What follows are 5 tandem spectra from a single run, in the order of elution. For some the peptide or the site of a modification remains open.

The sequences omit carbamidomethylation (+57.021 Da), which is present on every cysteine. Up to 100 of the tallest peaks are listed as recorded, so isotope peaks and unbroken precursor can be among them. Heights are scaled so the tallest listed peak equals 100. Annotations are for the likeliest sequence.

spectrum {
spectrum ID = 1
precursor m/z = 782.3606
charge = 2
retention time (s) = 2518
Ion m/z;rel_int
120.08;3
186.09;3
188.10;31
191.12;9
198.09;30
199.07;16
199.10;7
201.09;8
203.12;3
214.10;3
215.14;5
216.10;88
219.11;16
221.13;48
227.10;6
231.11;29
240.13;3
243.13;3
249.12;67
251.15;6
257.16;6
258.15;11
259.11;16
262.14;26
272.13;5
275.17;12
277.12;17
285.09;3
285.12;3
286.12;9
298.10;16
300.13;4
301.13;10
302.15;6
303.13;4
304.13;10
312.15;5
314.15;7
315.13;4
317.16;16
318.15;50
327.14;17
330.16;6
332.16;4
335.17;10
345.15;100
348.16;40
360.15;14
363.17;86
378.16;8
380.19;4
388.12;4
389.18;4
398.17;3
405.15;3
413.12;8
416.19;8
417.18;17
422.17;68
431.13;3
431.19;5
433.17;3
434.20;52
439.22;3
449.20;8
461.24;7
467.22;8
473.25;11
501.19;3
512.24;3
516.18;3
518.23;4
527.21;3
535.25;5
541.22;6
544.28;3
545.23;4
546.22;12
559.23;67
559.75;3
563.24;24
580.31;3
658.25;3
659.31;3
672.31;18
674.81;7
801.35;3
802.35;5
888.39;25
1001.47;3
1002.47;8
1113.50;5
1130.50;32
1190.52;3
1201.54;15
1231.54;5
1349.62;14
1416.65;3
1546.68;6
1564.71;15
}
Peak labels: 262.14 (y2), 422.17 (y3), 559.23 (y4), 672.31 (y5), 801.35 (y6), 888.39 (y7), 1001.47 (y8), 1201.54 (y10), 674.81 (y11++), 216.10 (b2), 363.17 (b3), 434.20 (b4), 563.24 (b5), 405.15 (y3-NH3), 541.22 (y4-H2O), 198.09 (b2-H2O), 199.07 (b2-NH3), 345.15 (b3-H2O), 416.19 (b4-H2O), 417.18 (b4-NH3), 545.23 (b5-H2O), 659.31 (b6-NH3), 188.10 (a2), 335.17 (a3), 535.25 (a5), 191.12 (int FA-CO), 201.09 (int AQ[Deamidated]), 215.14 (int Q[Deamidated]L-CO), 219.11 (int FA), 221.13 (int TF-CO), 231.11 (int TF-H2O), 243.13 (int Q[Deamidated]L), 249.12 (int TF), 251.15 (int LH), 298.10 (int HC), 348.16 (int FAQ[Deamidated]), 413.12 (int HCD), 449.20 (int TFAQ[Deamidated]), 461.24 (int FAQ[Deamidated]L), 467.22 (int SELH), 120.08 (imm F)
Best candidate: NTFAQ[Deamidated]LSELHCDK [99%]
Chemical formula: C66H102N18O24S
Theoretical neutral mass: 1562.7035 Da
Precursor error: +2.0 ppm

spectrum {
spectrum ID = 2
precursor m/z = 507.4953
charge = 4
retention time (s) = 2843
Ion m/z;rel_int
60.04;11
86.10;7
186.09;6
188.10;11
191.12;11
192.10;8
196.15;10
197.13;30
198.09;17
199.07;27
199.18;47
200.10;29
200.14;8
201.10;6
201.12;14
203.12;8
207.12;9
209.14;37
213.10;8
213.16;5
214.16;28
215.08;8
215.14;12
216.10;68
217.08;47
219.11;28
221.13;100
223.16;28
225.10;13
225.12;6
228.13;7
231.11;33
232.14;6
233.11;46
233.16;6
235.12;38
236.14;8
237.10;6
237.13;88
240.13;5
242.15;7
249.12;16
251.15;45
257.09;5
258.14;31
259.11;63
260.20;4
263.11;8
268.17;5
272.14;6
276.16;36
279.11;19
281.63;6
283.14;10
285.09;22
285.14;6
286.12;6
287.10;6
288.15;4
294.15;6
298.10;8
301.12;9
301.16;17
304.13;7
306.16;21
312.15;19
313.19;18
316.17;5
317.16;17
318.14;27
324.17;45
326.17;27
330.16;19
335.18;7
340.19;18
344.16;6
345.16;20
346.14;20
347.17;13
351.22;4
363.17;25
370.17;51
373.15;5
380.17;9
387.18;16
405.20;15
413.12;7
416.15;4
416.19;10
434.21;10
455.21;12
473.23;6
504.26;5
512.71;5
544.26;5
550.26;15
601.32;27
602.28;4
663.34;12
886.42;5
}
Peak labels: 233.11 (y2), 370.17 (y3), 886.42 (y7), 216.10 (b2), 363.17 (b3), 434.21 (b4), 198.09 (b2-H2O), 199.07 (b2-NH3), 345.16 (b3-H2O), 346.14 (b3-NH3), 416.19 (b4-H2O), 544.26 (b5-H2O), 188.10 (a2), 335.18 (a3), 60.04 (imm S), 86.10 (imm L/I)
Best candidate: NTFAQLSELHCDKLHVD [80%]

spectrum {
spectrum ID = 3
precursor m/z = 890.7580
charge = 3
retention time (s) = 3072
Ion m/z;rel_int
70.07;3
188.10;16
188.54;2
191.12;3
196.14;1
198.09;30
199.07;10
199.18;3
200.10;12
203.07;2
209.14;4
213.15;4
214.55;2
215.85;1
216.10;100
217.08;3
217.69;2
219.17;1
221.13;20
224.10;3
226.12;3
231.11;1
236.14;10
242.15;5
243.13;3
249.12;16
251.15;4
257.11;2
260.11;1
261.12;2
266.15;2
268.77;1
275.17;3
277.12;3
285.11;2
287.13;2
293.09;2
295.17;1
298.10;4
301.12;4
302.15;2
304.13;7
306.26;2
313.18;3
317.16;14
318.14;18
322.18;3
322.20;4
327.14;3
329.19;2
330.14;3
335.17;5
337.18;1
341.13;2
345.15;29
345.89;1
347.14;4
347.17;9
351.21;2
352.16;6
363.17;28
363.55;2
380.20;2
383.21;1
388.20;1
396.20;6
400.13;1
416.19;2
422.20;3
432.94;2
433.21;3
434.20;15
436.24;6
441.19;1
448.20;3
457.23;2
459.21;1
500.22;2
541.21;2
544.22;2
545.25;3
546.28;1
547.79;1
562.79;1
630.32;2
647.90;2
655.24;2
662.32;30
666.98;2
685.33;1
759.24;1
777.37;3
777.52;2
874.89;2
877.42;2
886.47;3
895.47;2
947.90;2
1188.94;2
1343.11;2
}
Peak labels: nothing assigned
Best candidate: no reliable match

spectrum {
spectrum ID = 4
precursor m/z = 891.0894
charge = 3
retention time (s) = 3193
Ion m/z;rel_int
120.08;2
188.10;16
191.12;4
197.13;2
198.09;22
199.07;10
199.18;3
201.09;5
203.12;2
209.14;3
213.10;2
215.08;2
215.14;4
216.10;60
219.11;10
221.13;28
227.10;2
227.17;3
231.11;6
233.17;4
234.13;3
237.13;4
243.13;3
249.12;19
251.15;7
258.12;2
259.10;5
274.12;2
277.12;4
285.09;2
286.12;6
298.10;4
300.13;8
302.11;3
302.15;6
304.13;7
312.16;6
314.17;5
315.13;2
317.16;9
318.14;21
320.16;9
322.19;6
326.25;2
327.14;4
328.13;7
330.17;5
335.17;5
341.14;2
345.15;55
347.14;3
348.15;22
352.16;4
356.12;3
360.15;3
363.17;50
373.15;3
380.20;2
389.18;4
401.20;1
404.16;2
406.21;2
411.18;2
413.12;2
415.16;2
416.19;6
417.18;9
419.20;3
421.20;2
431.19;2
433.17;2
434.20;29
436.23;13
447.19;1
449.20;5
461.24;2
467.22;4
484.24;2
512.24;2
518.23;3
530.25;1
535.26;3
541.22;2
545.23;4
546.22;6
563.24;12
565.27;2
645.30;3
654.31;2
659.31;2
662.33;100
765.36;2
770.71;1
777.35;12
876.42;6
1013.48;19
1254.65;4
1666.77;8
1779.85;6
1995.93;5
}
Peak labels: 322.19 (y2), 436.23 (y3), 565.27 (y4), 662.33 (y5), 777.35 (y6), 389.18 (y6++), 876.42 (y7), 1013.48 (y8), 1254.65 (y10), 765.36 (y12++), 1666.77 (y13), 1779.85 (y14), 1995.93 (y16), 216.10 (b2), 363.17 (b3), 434.20 (b4), 563.24 (b5), 419.20 (y3-NH3), 645.30 (y5-NH3), 198.09 (b2-H2O), 199.07 (b2-NH3), 345.15 (b3-H2O), 416.19 (b4-H2O), 417.18 (b4-NH3), 545.23 (b5-H2O), 546.22 (b5-NH3), 659.31 (b6-NH3), 188.10 (a2), 335.17 (a3), 191.12 (int FA-CO), 201.09 (int AQ[Deamidated]), 209.14 (int HV-CO), 215.14 (int Q[Deamidated]L-CO), 219.11 (int FA), 221.13 (int TF-CO), 227.10 (int PE), 231.11 (int TF-H2O), 237.13 (int HV), 243.13 (int Q[Deamidated]L), 249.12 (int TF), 251.15 (int LH), 298.10 (int HC), 302.15 (int TFA-H2O), 312.16 (int VDP), 314.17 (int AQ[Deamidated]L), 320.16 (int TFA), 330.17 (int Q[Deamidated]LS), 341.14 (int PEN), 348.15 (int FAQ[Deamidated]), 352.16 (int HVD), 401.20 (int AQ[Deamidated]LS), 404.16 (int CDK), 411.18 (int LHC), 413.12 (int HCD), 449.20 (int TFAQ[Deamidated]), 461.24 (int FAQ[Deamidated]L), 467.22 (int SELH), 120.08 (imm F)
Best candidate: NTFAQ[Deamidated]LSELHCDKLHVDPENFR [99%]
Chemical formula: C116H175N33O38S
Theoretical neutral mass: 2670.2497 Da
Precursor error: -1.2 ppm

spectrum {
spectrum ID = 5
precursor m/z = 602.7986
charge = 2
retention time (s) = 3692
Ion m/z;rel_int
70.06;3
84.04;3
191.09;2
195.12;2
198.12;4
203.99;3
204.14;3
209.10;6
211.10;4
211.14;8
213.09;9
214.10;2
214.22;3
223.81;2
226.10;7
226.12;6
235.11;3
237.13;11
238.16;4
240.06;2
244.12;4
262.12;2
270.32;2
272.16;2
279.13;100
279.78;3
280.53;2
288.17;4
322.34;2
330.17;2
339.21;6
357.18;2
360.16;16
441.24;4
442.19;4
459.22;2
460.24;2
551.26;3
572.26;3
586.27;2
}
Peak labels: nothing assigned
Best candidate: none found

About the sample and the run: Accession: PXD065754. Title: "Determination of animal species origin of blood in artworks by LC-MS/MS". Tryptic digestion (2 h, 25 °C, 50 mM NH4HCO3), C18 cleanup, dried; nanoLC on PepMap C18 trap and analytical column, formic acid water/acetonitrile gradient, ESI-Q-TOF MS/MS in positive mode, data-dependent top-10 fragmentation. Experimental condition: extract: tryptic peptide digest. The protease here was trypsin. The mass spectrometer was timsTOF HT.